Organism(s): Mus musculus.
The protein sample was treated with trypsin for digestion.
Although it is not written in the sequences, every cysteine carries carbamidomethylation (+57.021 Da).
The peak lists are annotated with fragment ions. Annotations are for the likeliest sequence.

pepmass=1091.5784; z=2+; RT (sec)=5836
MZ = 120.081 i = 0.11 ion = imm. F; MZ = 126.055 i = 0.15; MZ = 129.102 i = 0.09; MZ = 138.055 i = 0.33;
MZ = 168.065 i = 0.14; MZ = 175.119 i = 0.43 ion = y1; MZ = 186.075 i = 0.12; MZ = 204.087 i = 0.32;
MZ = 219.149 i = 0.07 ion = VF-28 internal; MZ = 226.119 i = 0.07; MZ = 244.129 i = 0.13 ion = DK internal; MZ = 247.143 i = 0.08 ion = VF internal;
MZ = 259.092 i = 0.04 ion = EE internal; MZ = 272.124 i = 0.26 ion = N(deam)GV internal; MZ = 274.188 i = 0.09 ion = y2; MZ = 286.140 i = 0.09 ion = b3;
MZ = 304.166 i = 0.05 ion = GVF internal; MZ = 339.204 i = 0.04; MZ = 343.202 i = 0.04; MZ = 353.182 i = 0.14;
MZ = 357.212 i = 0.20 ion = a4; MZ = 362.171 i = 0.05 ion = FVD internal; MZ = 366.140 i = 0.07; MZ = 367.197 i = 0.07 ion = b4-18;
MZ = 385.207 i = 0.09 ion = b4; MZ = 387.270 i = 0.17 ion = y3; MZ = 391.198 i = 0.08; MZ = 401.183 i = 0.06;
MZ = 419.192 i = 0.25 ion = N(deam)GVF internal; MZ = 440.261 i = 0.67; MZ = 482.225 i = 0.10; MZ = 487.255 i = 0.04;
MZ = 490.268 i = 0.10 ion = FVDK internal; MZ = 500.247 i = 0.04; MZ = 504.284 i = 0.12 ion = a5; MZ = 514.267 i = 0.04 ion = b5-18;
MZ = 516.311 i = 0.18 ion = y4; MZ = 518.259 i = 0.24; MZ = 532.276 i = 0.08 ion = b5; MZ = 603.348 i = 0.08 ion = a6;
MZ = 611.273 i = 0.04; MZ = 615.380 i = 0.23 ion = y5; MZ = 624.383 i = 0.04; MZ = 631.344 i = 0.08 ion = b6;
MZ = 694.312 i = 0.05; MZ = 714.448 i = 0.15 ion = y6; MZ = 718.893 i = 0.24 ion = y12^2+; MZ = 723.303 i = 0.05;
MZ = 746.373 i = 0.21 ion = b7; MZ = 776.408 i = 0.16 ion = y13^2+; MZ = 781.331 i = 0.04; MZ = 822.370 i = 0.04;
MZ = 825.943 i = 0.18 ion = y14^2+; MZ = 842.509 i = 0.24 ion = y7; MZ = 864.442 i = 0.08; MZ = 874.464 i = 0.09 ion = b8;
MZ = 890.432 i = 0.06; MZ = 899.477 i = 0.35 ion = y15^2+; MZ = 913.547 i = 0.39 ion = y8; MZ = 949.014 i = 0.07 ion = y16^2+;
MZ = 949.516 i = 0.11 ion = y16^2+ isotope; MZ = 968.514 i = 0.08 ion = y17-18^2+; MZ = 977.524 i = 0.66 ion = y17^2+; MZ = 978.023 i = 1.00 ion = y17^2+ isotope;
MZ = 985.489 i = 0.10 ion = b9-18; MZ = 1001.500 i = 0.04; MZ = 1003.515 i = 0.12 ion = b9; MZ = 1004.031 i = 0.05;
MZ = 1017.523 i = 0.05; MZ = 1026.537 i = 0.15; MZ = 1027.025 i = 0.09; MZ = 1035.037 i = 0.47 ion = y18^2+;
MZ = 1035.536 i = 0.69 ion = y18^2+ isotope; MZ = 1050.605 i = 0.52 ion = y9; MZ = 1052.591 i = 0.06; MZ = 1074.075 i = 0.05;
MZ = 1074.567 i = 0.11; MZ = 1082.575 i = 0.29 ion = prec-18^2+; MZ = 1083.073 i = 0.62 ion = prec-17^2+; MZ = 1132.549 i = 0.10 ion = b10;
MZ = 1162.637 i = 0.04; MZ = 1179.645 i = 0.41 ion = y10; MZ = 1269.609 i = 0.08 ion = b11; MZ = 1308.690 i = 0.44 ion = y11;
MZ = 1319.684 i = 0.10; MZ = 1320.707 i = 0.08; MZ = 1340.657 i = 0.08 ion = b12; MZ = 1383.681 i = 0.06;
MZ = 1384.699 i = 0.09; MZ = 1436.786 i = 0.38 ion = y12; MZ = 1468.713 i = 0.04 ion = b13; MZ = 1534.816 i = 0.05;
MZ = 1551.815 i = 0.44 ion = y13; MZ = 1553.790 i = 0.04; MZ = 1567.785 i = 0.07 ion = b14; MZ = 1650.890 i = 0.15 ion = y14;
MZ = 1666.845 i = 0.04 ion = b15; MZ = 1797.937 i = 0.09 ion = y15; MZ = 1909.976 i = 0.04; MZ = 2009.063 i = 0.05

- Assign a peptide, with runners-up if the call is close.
  IN(deam)GVFVDKEEHAQVVELVR
Match probability: 99%
Other contenders: none

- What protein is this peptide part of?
  Na(+)/H(+) exchange regulatory cofactor NHE-RF3 (Pdzk1, Q9JIL4), residues 58 to 76.

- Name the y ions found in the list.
  y1, y2, y3, y4, y5, y6, y7, y8, y9, y10, y11, y12, y13, y14, y15, y16, y17 and y18.

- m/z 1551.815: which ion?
  Identity of m/z 1551.815: y13 - the last 13 residues (DKEEHAQVVELVR), charge 1+.